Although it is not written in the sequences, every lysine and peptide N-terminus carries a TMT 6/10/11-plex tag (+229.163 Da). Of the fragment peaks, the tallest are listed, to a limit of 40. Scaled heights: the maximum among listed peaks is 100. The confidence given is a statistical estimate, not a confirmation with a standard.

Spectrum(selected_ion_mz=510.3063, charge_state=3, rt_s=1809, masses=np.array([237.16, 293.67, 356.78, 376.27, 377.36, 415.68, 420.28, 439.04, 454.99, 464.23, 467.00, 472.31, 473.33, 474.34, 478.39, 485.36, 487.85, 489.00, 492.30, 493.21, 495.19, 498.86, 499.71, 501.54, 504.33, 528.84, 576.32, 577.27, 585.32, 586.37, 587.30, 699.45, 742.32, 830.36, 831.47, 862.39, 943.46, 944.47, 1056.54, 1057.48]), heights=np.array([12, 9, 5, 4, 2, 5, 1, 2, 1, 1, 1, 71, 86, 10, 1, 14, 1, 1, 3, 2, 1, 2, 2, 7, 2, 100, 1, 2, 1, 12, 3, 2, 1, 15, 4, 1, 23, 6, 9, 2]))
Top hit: LEENEVIPK
Probability correct: 0.95
Modifications: only the fixed ones
Chemical formula: C63[13C]8H119N13[15N]2O21
Calculated monoisotopic mass: 1527.8914 Da
Mass error: +3.7 ppm
Organism: Homo sapiens
Order not shown by the fragments: L1-V6
Annotated peaks:
237.16  y2++
293.67  y3++
376.27  y1
472.31  b2 or b6++
473.33  y2
474.34  y2 iso1
504.33  precursor-H2O+++
528.84  b7++
577.27  b8++
586.37  y3
587.30  y3 iso1
943.46  b6
944.47  b6 iso1
1056.54  b7

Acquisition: Organism of origin: Homo sapiens. Proteins were cut into peptides with trypsin. Instrument and fragmentation method: Orbitrap Fusion Lumos, CID. Low-resolution MS/MS; allow 0.5 m/z on fragment masses.